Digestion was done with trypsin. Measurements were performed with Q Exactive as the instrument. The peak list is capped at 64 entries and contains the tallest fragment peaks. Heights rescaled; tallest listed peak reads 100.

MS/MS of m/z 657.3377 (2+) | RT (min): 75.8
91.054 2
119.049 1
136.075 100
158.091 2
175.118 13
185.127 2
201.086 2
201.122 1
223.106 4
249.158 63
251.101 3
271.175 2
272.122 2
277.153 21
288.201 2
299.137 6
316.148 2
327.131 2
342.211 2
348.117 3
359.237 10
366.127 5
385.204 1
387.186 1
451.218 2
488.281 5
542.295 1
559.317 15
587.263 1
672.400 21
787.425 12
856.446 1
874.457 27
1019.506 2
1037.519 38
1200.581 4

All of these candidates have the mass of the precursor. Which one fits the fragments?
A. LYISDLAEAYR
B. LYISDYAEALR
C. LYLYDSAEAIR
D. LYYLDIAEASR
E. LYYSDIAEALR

E - LYYSDIAEALR. b and y ions matched: 4 for A, 8 for B, 8 for C, 5 for D and 11 for E.

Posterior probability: 99%
What each peak is: 136.075 -> imm Y, 158.091 -> y1-NH3, 175.118 -> y1, 185.127 -> internal-IA, 201.086 -> internal-AE, 223.106 -> internal-YS-CO, 249.158 -> a2, 251.101 -> internal-YS, 271.175 -> y2-NH3, 272.122 -> internal-AEA, 277.153 -> b2, 288.201 -> y2, 299.137 -> internal-YY-CO, 316.148 -> internal-SDI, 327.131 -> internal-YY, 342.211 -> y3-NH3, 348.117 -> internal-YSD-H2O, 359.237 -> y3, 366.127 -> internal-YSD, 385.204 -> internal-IAEA, 387.186 -> internal-SDIA, 488.281 -> y4, 542.295 -> y5-NH3, 559.317 -> y5, 672.400 -> y6, 787.425 -> y7, 856.446 -> y8-H2O, 874.457 -> y8, 1019.506 -> y9-H2O, 1037.519 -> y9, 1200.581 -> y10